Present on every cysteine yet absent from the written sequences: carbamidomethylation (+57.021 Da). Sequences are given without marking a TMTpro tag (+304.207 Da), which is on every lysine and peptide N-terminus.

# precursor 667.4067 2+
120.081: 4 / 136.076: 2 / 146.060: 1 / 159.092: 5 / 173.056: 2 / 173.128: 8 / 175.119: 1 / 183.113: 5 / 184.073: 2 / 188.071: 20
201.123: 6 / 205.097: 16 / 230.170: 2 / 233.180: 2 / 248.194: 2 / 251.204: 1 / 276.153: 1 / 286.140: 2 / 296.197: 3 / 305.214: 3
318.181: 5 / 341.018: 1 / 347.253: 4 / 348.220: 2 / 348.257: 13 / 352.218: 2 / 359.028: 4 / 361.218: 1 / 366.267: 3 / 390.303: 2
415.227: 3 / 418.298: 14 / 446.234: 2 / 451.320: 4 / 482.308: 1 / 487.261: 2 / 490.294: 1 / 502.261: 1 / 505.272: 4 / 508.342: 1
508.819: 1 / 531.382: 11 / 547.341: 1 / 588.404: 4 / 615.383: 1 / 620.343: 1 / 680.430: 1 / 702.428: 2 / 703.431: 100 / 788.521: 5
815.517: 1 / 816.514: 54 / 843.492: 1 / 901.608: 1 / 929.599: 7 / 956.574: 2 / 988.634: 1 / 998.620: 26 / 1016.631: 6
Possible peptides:
#1 LLGDIISLW - 99%
Calculated mass: 1332.7978 Da | Error: +0.8 ppm | Peptide ends: one end was not made by the enzyme | Order not shown by the fragments: none
Peaks accounted for: W immonium 159.092 | internal GD 173.056 | internal IS-28 173.128 | internal IS-18 183.113 | internal IS 201.123 | y_1 205.097 | internal LGD 286.140 | whole tag 305.214 | y_2 318.181 | a_1 390.303 | b_1 418.298 | b_2 531.382 | b_3 588.404 | b_4 703.431 | a_5 788.521 | b_5 816.514 | a_6 901.608 | b_6 929.599 | a_7 988.634 | b_7-18 998.620 | b_7 1016.631

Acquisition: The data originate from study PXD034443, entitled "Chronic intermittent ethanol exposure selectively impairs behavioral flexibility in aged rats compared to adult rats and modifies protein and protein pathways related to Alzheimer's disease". Organism of origin: Rattus norvegicus. Sample details: material: hippocampus; time: aged (70 weeks old at start); tmt mix: ethanol gavage and water gavage rats; fraction: 19. Protease: trypsin. Note that the instrument was Q Exactive HF.